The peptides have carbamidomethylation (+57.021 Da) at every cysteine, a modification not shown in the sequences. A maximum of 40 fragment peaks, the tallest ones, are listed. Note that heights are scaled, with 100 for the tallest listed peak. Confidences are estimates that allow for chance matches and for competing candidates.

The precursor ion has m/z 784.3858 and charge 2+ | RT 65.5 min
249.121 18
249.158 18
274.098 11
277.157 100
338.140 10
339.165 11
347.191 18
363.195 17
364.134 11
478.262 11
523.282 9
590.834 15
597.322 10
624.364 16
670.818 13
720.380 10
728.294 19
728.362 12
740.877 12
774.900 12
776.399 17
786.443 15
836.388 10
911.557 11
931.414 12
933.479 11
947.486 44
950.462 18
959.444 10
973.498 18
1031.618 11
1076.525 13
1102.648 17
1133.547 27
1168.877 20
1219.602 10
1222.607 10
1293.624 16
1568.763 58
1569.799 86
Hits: {"IYASGEN(deam)LVTWADK": "65%", "other": "35%"}
Annotation: y8 (947.486), y9 (1076.525), y10 (1133.547), b2 (277.157), a2 (249.158)

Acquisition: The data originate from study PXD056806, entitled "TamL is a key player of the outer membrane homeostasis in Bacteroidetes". The sample was prepared from Flavobacterium johnsoniae. Experimental condition: medium: CYE medium. Peptides were generated by digestion with trypsin. The instrument was timsTOF Pro.